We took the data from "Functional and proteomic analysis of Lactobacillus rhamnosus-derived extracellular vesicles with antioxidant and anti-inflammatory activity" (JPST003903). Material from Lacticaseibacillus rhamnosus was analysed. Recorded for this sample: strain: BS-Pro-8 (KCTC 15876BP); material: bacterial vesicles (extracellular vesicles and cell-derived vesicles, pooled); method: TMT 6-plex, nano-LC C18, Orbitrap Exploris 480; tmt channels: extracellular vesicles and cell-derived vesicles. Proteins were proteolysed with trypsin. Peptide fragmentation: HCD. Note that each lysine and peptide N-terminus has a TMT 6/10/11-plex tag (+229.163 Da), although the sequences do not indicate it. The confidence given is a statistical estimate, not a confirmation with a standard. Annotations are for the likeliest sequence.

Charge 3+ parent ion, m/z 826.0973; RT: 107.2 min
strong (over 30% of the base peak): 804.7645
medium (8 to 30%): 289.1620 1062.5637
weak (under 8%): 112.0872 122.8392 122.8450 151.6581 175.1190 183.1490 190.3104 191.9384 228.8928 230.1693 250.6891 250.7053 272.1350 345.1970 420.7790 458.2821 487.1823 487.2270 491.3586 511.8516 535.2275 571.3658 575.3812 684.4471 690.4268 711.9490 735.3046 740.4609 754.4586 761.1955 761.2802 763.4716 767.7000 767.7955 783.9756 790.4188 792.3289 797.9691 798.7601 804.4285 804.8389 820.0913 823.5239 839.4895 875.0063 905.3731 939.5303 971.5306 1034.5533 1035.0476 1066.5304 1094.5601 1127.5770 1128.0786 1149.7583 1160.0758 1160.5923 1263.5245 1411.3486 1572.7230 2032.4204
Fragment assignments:
112.09,immonium R-NH3
175.12,y1
230.17,whole tag
272.14,y2-NH3
289.16,y2
345.20,b1
420.78,b5^2+
458.28,b2
535.23,y4
571.37,b3
575.38,b8^2+
684.45,b4
690.43,b10^2+
735.30,y6
754.46,b11^2+
797.97,b12^2+
804.76,precursor-CH4SO^3+
820.09,precursor-H2O^3+
823.52,b5-NH3
905.37,y8-CH4SO
971.53,b15^2+
1094.56,b17^2+
1149.76,b8
1263.52,y11-CH4SO
1572.72,y14-CH4SO
ID: DIILRPIVTEQSM(+15.99)AEMDNR
Est. probability: 0.99
Theoretical neutral mass: 2475.2664 Da | Precursor error: +1.5 ppm | Cleavages seen: 13 of 18 | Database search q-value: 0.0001 | Source protein: Large ribosomal subunit protein uL23 (rplW, J7MDS4) | Neutral mass: 2475.270 Da | Residues whose order the peaks leave open: P6-V8, T9-E10, A14-E15, M16-D17